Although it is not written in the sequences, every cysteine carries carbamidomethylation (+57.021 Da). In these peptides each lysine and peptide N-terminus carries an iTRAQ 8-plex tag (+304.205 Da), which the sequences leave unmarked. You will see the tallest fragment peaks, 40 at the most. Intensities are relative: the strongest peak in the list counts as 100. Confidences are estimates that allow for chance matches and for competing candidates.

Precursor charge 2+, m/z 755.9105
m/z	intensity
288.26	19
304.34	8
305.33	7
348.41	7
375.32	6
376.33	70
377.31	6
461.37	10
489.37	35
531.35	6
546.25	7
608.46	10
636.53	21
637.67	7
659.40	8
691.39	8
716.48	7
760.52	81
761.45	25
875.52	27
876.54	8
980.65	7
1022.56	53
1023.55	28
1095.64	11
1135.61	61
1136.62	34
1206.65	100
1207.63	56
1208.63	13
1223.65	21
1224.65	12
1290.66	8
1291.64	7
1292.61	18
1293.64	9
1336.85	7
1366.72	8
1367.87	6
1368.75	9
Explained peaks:
288.26: y2 +LR
531.35: y4 +NE
659.40: y5 +Q
760.52: y6 +T
875.52: y7 +D
1022.56: y8 +F
1135.61: y9 +L
376.33: b1 +A
489.37: b2 +L
636.53: b3 +F
980.65: b6 +DTQ
1223.65: b8 +NE
1336.85: b9 +L
1206.65: b8-NH3
348.41: a1
461.37: a2
608.46: a3
377.31: b1 isotope
637.67: b3 isotope
761.45: y6 isotope
876.54: y7 isotope
1023.55: y8 isotope
1136.62: y9 isotope
1207.63: b8-NH3 isotope
1224.65: b8 isotope
Top hit: ALFDTQNELR
Confidence: 0.99
Formula: C59[13C]7H107N18[15N]O21
Precursor error: -2.0 ppm
Matched intensity: 85%
Backbone bonds with an ion: 8 of 9

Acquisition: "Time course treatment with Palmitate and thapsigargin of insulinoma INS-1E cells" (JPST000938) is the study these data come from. Biological source: Rattus rattus. Sample details: material: INS-1E insulinoma cells; strain: INS-1E. The protease used was trypsin. How were the spectra acquired? On LTQ Orbitrap Velos, using CID. Expect fragment mass errors of up to 0.5 m/z.